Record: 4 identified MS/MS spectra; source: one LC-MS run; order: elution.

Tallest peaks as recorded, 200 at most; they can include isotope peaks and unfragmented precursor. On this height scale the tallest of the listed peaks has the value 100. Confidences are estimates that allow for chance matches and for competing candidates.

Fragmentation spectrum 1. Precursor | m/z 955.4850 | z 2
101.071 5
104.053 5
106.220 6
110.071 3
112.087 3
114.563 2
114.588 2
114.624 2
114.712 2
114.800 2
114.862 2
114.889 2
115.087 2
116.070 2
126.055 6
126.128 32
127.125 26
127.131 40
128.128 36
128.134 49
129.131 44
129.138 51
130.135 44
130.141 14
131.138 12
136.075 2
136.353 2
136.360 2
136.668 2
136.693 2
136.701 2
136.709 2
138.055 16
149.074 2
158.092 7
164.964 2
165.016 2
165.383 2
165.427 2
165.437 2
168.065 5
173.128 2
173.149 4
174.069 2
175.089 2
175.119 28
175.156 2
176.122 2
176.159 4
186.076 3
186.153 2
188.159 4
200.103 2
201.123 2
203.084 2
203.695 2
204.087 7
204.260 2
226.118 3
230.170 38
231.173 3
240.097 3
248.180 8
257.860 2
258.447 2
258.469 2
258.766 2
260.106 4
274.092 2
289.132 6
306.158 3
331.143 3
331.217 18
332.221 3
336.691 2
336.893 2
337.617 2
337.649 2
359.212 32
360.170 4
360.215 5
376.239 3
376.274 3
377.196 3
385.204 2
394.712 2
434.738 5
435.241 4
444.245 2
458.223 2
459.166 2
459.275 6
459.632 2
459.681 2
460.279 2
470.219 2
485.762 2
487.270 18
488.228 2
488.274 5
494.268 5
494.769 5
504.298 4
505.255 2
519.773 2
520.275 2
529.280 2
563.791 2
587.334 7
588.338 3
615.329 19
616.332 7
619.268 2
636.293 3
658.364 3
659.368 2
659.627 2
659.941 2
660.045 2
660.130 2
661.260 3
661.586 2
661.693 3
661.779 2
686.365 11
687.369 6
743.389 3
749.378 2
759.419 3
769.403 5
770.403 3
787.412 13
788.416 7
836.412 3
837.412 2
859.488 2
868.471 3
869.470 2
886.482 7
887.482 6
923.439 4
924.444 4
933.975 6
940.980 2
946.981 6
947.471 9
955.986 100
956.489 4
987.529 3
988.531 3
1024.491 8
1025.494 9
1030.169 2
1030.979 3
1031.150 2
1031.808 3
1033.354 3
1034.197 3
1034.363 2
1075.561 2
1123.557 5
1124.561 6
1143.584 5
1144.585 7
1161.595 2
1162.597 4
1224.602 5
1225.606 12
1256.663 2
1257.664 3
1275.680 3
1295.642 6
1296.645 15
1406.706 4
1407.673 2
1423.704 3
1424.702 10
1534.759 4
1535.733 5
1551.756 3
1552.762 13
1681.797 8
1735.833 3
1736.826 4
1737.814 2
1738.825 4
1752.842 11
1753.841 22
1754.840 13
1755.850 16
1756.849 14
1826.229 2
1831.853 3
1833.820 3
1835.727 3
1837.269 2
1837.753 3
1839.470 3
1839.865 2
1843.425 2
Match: (tmt)-EQQATVTSSIMQAMR
Certainty: firm
Calculated monoisotopic mass: 1908.9600 Da | Explained intensity: 57% | Order taken from the database: none
Fragment matches:
- 101.071: imm. Q
- 104.053: imm. M
- 112.087: imm. R-NH3
- 126.128: reporter
- 127.125: reporter
- 127.131: reporter
- 128.128: reporter
- 128.134: reporter
- 129.131: reporter
- 129.138: reporter
- 130.135: reporter
- 130.141: reporter
- 131.138: reporter
- 158.092: y1-NH3+
- 173.128: int TV-CO
- 175.089: int AM-CO
- 175.119: y1+
- 176.122: y1+ 13C
- 200.103: int QA
- 201.123: int TV
- 203.084: int AM
- 230.170: intact tag
- 231.173: intact tag 13C
- 260.106: int MQ
- 289.132: y2-NH3+
- 306.158: y2+
- 331.143: int MQA
- 331.217: a1+
- 332.221: a1+ 13C
- 359.212: b1+
- 360.170: y3-NH3+
- 360.215: b1+ 13C
- 377.196: y3+
- 459.275: a2+
- 460.279: a2+ 13C
- 487.270: b2+
- 488.228: y4-NH3+
- 488.274: b2+ 13C
- 505.255: y4+
- 587.334: a3+
- 588.338: a3+ 13C
- 615.329: b3+
- 616.332: b3+ 13C
- 619.268: y5-NH3+
- 636.293: y5+
- 686.365: b4+
- 687.369: b4+ 13C
- 749.378: y6+
- 759.419: a5+
- 769.403: b5-H2O+
- 770.403: b5-H2O+ 13C
- 787.412: b5+
- 788.416: b5+ 13C
- 836.412: y7+
- 837.412: y7+ 13C
- 868.471: b6-H2O+
- 869.470: b6-H2O+ 13C
- 886.482: b6+
- 887.482: b6+ 13C
- 923.439: y8+
- 924.444: y8+ 13C
- 987.529: b7+
- 988.531: b7+ 13C
- 1024.491: y9+
- 1025.494: y9+ 13C
- 1123.557: y10+
- 1124.561: y10+ 13C
- 1143.584: b9-H2O+
- 1144.585: b9-H2O+ 13C
- 1161.595: b9+
- 1224.602: y11+
- 1256.663: b10-H2O+
- 1295.642: y12+
- 1423.704: y13+
- 1551.756: y14+

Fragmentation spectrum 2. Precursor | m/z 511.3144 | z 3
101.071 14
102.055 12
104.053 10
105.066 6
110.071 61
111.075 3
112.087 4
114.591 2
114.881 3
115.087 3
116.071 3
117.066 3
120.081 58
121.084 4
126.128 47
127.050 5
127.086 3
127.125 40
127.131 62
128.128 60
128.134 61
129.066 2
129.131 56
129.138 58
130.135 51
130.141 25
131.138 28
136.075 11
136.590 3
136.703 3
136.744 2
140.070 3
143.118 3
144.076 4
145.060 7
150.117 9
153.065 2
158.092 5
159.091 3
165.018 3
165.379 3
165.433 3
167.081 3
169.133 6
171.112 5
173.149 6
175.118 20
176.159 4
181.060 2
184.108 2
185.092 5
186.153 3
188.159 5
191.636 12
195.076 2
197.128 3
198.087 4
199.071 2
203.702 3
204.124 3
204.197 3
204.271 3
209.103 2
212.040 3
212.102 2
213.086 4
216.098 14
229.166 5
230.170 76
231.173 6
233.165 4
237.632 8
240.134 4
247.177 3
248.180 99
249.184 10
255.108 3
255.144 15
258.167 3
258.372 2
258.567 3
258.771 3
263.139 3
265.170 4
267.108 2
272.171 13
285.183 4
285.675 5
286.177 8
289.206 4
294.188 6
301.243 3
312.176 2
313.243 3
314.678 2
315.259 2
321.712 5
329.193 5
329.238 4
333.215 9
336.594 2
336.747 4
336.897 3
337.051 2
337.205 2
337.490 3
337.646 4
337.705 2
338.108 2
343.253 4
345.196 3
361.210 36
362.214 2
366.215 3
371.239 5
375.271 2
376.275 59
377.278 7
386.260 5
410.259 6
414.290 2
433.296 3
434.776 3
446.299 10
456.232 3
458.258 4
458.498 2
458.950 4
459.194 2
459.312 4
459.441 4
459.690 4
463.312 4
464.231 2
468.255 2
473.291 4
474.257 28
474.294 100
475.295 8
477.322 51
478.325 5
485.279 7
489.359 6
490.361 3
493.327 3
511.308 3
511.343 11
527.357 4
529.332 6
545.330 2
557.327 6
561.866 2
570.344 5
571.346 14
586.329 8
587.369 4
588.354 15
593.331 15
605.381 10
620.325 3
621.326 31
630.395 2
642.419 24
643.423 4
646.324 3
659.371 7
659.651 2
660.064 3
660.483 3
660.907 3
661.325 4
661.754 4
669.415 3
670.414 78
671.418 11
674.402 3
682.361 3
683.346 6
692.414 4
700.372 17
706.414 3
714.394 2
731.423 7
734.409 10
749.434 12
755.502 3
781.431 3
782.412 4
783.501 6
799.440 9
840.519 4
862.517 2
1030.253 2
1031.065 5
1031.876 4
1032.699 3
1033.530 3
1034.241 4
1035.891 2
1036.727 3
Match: (tmt)-MLPVLGSQTK(tmt)
Certainty: firm
Calculated monoisotopic mass: 1530.9209 Da | Explained intensity: 54% | Order taken from the database: none
Fragment matches:
- 101.071: imm. Q
- 104.053: imm. M
- 126.128: reporter
- 127.125: reporter
- 127.131: reporter
- 128.128: reporter
- 128.134: reporter
- 129.131: reporter
- 129.138: reporter
- 130.135: reporter
- 130.141: reporter
- 131.138: reporter
- 230.170: intact tag
- 231.173: intact tag 13C
- 294.188: y3-H2O++
- 333.215: a1+
- 337.705: y4-H2O++
- 361.210: b1+
- 362.214: b1+ 13C
- 366.215: y5-H2O++
- 376.275: y1+
- 377.278: y1+ 13C
- 446.299: a2+
- 459.312: y2-H2O+
- 474.294: b2+
- 475.295: b2+ 13C
- 477.322: y2+
- 478.325: y2+ 13C
- 571.346: b3+
- 587.369: y3-H2O+
- 588.354: y3-NH3+
- 605.381: y3+
- 642.419: a4+
- 643.423: a4+ 13C
- 670.414: b4+
- 671.418: b4+ 13C
- 674.402: y4-H2O+
- 692.414: y4+
- 731.423: y5-H2O+
- 749.434: y5+
- 755.502: a5+
- 783.501: b5+
- 840.519: b6+
- 862.517: y6+

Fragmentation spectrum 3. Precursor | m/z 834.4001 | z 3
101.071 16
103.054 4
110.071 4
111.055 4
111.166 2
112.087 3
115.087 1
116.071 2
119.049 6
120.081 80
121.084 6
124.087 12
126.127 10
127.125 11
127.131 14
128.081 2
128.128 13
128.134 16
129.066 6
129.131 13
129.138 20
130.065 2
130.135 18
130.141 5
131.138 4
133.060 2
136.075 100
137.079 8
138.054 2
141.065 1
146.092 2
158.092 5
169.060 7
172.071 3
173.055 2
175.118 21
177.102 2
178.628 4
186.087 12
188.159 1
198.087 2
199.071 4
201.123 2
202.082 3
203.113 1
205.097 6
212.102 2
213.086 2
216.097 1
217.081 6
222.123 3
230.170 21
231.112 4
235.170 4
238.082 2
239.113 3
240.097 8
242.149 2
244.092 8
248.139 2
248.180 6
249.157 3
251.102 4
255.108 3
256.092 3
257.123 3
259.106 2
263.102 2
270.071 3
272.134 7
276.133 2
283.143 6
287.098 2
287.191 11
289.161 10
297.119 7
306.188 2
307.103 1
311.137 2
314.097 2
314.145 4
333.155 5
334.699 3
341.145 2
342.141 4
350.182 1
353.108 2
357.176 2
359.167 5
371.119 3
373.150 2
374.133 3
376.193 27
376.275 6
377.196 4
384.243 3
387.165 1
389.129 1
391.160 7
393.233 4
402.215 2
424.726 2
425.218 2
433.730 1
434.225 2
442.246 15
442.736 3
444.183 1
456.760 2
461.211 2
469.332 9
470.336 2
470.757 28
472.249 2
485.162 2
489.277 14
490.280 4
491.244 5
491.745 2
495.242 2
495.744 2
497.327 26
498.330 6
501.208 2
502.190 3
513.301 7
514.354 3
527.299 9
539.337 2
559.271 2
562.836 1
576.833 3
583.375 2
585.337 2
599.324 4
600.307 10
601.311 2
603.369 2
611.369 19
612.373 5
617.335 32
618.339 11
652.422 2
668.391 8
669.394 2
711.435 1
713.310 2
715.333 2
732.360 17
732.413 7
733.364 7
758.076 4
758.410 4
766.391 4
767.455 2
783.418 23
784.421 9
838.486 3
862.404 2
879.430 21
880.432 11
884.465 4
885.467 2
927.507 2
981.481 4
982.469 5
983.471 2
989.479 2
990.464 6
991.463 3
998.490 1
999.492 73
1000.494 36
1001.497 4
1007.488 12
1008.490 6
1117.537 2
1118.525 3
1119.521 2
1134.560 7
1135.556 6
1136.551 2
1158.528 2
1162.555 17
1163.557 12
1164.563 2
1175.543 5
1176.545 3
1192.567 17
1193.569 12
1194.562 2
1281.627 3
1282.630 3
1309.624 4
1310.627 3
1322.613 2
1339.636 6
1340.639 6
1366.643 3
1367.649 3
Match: (tmt)-GPLNGDTDYFGQQFDQLSNR
Certainty: firm
Calculated monoisotopic mass: 2500.1822 Da | Explained intensity: 79% | Order taken from the database: none
Fragment matches:
- 101.071: imm. Q
- 112.087: imm. R-NH3
- 120.081: imm. F
- 121.084: imm. F 13C
- 126.127: reporter
- 127.125: reporter
- 127.131: reporter
- 128.128: reporter
- 128.134: reporter
- 129.131: reporter
- 129.138: reporter
- 130.135: reporter
- 130.141: reporter
- 131.138: reporter
- 136.075: imm. Y
- 137.079: imm. Y 13C
- 158.092: y1-NH3+
- 172.071: int NG
- 173.055: int GD
- 175.118: y1+
- 177.102: int FG-CO
- 186.087: int GQ
- 199.071: int DT-H2O
- 201.123: int LS
- 202.082: int SN
- 205.097: int FG
- 216.097: int DQ-CO
- 217.081: int DT
- 230.170: intact tag
- 242.149: int QL
- 244.092: int DQ
- 248.139: int QF-CO
- 257.123: int QQ
- 263.102: int FD
- 272.134: y2-NH3+
- 276.133: int QF
- 283.143: int YF-CO
- 287.098: int NGD
- 287.191: b1+
- 289.161: y2+
- 311.137: int YF
- 314.145: int GQQ
- 333.155: int FGQ
- 357.176: int DQL
- 359.167: y3-NH3+
- 376.193: y3+
- 377.196: y3+ 13C
- 384.243: b2+
- 389.129: int GDTD
- 391.160: int QFD
- 461.211: int FGQQ
- 469.332: a3+
- 470.336: a3+ 13C
- 472.249: y4-NH3+
- 489.277: y4+
- 490.280: y4+ 13C
- 495.242: y8-H2O++
- 495.744: y8-H2O++ 13C
- 497.327: b3+
- 498.330: b3+ 13C
- 559.271: y9-H2O++
- 583.375: a4+
- 599.324: y5-H2O+
- 600.307: y5-NH3+
- 601.311: y5-NH3+ 13C
- 611.369: b4+
- 612.373: b4+ 13C
- 617.335: y5+
- 618.339: y5+ 13C
- 668.391: b5+
- 669.394: b5+ 13C
- 715.333: y6-NH3+
- 732.360: y6+
- 733.364: y6+ 13C
- 766.391: b6-NH3+
- 783.418: b6+
- 784.421: b6+ 13C
- 862.404: y7-NH3+
- 879.430: y7+
- 880.432: y7+ 13C
- 884.465: b7+
- 885.467: b7+ 13C
- 981.481: b8-H2O+
- 982.469: b8-NH3+
- 983.471: b8-NH3+ 13C
- 989.479: y8-H2O+
- 990.464: y8-NH3+
- 991.463: y8-NH3+ 13C
- 999.492: b8+
- 1000.494: b8+ 13C
- 1001.497: b8+ 13C2
- 1007.488: y8+
- 1008.490: y8+ 13C
- 1117.537: y9-H2O+
- 1118.525: y9-NH3+
- 1119.521: y9-NH3+ 13C
- 1134.560: a9+
- 1135.556: a9+ 13C
- 1136.551: a9+ 13C2
- 1162.555: b9+
- 1163.557: b9+ 13C
- 1164.563: b9+ 13C2
- 1175.543: y10-NH3+
- 1176.545: y10-NH3+ 13C
- 1192.567: y10+
- 1193.569: y10+ 13C
- 1194.562: y10+ 13C2
- 1281.627: a10+
- 1282.630: a10+ 13C
- 1309.624: b10+
- 1310.627: b10+ 13C
- 1322.613: y11-NH3+
- 1339.636: y11+
- 1340.639: y11+ 13C
- 1366.643: b11+
- 1367.649: b11+ 13C

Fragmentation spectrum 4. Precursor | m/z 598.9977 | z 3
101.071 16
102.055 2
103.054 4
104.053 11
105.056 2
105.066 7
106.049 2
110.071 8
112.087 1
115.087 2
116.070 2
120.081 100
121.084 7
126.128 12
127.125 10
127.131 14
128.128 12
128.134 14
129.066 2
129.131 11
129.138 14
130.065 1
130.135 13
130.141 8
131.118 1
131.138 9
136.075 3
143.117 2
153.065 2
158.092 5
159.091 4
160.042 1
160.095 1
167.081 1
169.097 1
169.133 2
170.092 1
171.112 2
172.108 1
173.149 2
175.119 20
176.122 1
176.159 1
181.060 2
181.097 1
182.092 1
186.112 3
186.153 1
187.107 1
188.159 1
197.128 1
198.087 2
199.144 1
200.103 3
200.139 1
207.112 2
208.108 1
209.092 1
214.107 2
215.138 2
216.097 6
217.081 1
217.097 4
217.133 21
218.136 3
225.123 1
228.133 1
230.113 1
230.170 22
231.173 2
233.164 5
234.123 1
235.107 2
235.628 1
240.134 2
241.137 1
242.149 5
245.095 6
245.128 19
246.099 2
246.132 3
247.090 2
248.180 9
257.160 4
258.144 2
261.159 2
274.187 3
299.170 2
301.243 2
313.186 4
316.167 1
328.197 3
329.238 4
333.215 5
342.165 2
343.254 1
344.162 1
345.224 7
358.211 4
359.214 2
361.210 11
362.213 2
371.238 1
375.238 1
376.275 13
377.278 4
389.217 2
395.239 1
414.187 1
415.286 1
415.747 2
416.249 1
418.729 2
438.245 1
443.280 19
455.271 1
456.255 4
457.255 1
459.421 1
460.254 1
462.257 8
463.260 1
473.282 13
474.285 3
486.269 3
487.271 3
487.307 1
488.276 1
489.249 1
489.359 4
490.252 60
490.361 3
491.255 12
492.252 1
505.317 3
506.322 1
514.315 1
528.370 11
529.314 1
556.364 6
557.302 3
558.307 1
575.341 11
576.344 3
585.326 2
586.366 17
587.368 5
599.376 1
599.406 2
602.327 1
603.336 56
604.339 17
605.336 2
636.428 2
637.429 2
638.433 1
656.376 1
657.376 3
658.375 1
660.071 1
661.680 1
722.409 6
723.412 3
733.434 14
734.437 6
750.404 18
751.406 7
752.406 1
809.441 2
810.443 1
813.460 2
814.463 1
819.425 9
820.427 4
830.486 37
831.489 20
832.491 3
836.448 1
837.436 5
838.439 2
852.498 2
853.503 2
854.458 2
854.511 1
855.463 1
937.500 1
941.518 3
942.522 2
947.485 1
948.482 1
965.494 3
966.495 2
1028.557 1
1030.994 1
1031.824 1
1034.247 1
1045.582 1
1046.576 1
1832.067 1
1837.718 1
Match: (tmt)-MELFSQPFIQAVR
Certainty: firm
Calculated monoisotopic mass: 1793.9701 Da | Explained intensity: 78% | Order taken from the database: none
Fragment matches:
- 101.071: imm. Q
- 102.055: imm. E
- 104.053: imm. M
- 105.056: imm. M 13C
- 112.087: imm. R-NH3
- 120.081: imm. F
- 121.084: imm. F 13C
- 126.128: reporter
- 127.125: reporter
- 127.131: reporter
- 128.128: reporter
- 128.134: reporter
- 129.131: reporter
- 129.138: reporter
- 130.135: reporter
- 130.141: reporter
- 131.138: reporter
- 143.117: int AV-CO
- 158.092: y1-NH3+
- 171.112: int AV
- 172.108: int QA-CO
- 175.119: y1+
- 176.122: y1+ 13C
- 198.087: int SQ-H2O
- 200.103: int QA
- 207.112: int FS-CO
- 216.097: int SQ
- 217.097: int FS-H2O
- 217.133: int PF-CO
- 218.136: int PF-CO 13C
- 230.170: intact tag
- 231.173: intact tag 13C
- 233.164: int LF-CO
- 235.107: int FS
- 242.149: int IQ
- 245.128: int PF
- 246.132: int PF 13C
- 257.160: y2-NH3+
- 261.159: int LF
- 274.187: y2+
- 299.170: int QAV
- 313.186: int IQA
- 328.197: y3-NH3+
- 333.215: a1+
- 345.224: y3+
- 358.211: int PFI
- 359.214: int PFI 13C
- 361.210: b1+
- 362.213: b1+ 13C
- 389.217: int FIQ
- 415.747: y7++
- 416.249: y7++ 13C
- 455.271: y4-H2O+
- 456.255: y4-NH3+
- 457.255: y4-NH3+ 13C
- 460.254: int FIQA
- 462.257: a2+
- 463.260: a2+ 13C
- 473.282: y4+
- 474.285: y4+ 13C
- 486.269: int QPFI
- 490.252: b2+
- 491.255: b2+ 13C
- 575.341: a3+
- 576.344: a3+ 13C
- 585.326: b3-H2O+
- 586.366: y5+
- 587.368: y5+ 13C
- 603.336: b3+
- 604.339: b3+ 13C
- 656.376: int PFIQAV
- 722.409: a4+
- 723.412: a4+ 13C
- 733.434: y6+
- 734.437: y6+ 13C
- 750.404: b4+
- 751.406: b4+ 13C
- 752.406: b4+ 13C2
- 809.441: a5+
- 810.443: a5+ 13C
- 813.460: y7-NH3+
- 814.463: y7-NH3+ 13C
- 819.425: b5-H2O+
- 820.427: b5-H2O+ 13C
- 830.486: y7+
- 831.489: y7+ 13C
- 832.491: y7+ 13C2
- 837.436: b5+
- 838.439: b5+ 13C
- 937.500: a6+
- 941.518: y8-NH3+
- 942.522: y8-NH3+ 13C
- 947.485: b6-H2O+
- 948.482: b6-H2O+ 13C
- 965.494: b6+
- 966.495: b6+ 13C
- 1028.557: y9-NH3+
- 1045.582: y9+

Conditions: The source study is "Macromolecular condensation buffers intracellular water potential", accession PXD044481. Species: Mus musculus. The protease used was trypsin. MS/MS on Q Exactive, fragmentation by HCD.